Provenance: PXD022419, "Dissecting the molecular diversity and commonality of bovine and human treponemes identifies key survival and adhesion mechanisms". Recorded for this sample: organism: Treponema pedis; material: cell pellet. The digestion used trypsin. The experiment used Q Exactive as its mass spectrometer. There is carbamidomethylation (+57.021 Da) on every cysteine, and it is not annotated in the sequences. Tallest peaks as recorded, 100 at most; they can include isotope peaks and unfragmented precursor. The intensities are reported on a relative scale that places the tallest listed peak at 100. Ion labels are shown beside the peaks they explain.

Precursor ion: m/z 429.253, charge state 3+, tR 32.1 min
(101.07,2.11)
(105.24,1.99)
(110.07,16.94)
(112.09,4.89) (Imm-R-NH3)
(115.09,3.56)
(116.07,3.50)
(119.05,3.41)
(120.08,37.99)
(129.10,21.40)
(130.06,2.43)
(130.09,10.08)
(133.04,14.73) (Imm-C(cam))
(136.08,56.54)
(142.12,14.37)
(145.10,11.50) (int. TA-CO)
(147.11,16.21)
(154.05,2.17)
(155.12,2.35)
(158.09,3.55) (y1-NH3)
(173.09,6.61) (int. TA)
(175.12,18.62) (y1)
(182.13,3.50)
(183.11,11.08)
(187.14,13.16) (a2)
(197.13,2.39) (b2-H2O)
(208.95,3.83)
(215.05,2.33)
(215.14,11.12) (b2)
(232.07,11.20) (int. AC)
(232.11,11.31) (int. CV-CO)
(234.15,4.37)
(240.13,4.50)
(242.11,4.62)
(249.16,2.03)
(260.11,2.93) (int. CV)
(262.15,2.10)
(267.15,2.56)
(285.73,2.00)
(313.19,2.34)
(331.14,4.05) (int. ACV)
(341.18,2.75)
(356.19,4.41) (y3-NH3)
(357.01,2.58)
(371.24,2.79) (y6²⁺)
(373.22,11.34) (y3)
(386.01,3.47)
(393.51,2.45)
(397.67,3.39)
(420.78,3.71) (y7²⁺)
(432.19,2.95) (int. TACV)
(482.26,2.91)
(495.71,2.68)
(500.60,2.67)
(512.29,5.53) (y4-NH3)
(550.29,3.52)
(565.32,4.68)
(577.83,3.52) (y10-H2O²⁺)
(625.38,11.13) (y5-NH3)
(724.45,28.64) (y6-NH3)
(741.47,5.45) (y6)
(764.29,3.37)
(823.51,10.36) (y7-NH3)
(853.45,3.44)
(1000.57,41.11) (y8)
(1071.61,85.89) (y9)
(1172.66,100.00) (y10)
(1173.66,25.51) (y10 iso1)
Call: ITACVVIRPTR, probability 99%
Mods: only the fixed ones
Formula: C55H100N18O15S
Calculated monoisotopic mass: 1284.7336 Da
Matched intensity: 62%
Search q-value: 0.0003
From protein: Flavin reductase like domain-containing protein (TPE_2582, S6A969)
Residues: 62-72
Neutral mass: 1284.737 Da
Order not fixed by the main ion series: V6-R8, P9-T10